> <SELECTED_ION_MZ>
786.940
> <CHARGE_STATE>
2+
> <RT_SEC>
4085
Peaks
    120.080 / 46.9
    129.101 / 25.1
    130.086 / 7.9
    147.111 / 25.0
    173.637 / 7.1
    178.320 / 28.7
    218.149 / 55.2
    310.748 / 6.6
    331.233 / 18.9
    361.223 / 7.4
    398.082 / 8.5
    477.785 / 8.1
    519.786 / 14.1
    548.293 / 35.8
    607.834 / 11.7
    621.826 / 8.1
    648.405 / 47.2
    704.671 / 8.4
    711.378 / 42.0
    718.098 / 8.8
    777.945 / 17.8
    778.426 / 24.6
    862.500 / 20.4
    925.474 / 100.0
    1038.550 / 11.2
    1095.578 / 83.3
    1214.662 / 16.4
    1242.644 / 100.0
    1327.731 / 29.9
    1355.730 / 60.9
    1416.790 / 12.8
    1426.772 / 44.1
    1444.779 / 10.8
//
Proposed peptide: RSPIAADVDLGFIAK
Estimated confidence: very strong, 99%
Competing matches: none
Mods: none; Elemental formula: C71H117N19O21; Share of listed intensity explained: 90%; Backbone bonds with an ion: 8 of 14; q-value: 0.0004; Measured neutral mass: 1571.865 Da; Residues the ladder does not order: S2-D7, V8-D9
Peaks accounted for:
147.111  y1
218.149  y2
331.233  y3
648.405  y6
862.500  y8
1416.790  y14
711.378  b7
925.474  b9
1038.550  b10
519.786  b10^2+
1095.578  b11
548.293  b11^2+
1242.644  b12
621.826  b12^2+
1355.730  b13
1426.772  b14
129.101  y1-H2O
130.086  y1-NH3
1214.662  y12-H2O
607.834  y12-H2O^2+
1327.731  a13
777.945  precursor-H2O^2+
778.426  precursor-NH3^2+
120.080  immonium F

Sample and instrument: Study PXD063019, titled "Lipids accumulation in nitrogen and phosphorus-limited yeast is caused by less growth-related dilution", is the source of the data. The study covers Yarrowia lipolytica and Rhodotorula toruloides. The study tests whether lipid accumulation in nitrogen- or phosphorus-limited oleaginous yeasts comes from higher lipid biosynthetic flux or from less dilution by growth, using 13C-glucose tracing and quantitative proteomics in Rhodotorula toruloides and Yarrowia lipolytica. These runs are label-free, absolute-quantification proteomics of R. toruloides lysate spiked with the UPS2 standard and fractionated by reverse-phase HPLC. Sample conditions: strain: IFO0880; material: cells; method: label-free data-dependent acquisition, Orbitrap Fusion Lumos. The protease here was trypsin. MS/MS fragmentation: HCD.